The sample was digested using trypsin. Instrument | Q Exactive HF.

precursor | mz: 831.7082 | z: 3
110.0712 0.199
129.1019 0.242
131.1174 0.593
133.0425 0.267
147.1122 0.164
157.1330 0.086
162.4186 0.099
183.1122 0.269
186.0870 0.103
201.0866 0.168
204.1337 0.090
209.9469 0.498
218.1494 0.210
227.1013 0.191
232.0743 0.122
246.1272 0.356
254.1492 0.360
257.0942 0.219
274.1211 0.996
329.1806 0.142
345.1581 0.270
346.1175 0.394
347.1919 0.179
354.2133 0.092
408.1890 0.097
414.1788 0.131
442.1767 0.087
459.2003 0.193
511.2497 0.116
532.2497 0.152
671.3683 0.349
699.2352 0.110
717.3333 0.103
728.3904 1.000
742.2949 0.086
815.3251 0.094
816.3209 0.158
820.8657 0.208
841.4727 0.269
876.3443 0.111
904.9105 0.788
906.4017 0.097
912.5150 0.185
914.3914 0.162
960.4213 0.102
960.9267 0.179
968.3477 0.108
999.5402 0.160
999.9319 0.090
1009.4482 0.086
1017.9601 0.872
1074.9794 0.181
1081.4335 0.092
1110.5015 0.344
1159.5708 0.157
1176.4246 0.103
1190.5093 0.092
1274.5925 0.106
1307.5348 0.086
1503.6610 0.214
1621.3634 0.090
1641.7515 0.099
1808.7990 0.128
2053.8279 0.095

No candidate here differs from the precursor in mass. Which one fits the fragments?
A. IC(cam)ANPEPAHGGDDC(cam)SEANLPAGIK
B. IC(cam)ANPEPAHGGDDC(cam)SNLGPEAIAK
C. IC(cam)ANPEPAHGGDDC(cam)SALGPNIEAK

The answer is C.

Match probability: 0.99
Marked peaks:
| m/z | ion |
|---|---|
| 147.11 | y1 |
| 218.15 | y2 |
| 347.19 | y3 |
| 671.37 | y6 |
| 728.39 | y7 |
| 841.47 | y8 |
| 912.52 | y9 |
| 999.54 | y10 |
| 1159.57 | y11 |
| 1274.59 | y12 |
| 1503.66 | y15 |
| 820.87 | y16++ |
| 1808.80 | y18 |
| 904.91 | y18++ |
| 1017.96 | y20++ |
| 1074.98 | y21++ |
| 1110.50 | y22++ |
| 1190.51 | y23++ |
| 274.12 | b2 |
| 345.16 | b3 |
| 459.20 | b4 |
| 129.10 | y1-H2O |
| 329.18 | y3-H2O |
| 960.93 | y19-NH3++ |
| 1009.45 | y20-NH3++ |
| 442.18 | b4-NH3 |
| 246.13 | a2 |
| 186.09 | internal AN |
| 201.09 | internal EA |
| 227.10 | internal PE |
| 232.07 | internal C(cam)A |
| 346.12 | internal C(cam)AN |
| 532.25 | internal PEPAH |
| 110.07 | imm(H) |
| 133.04 | imm(C(cam)) |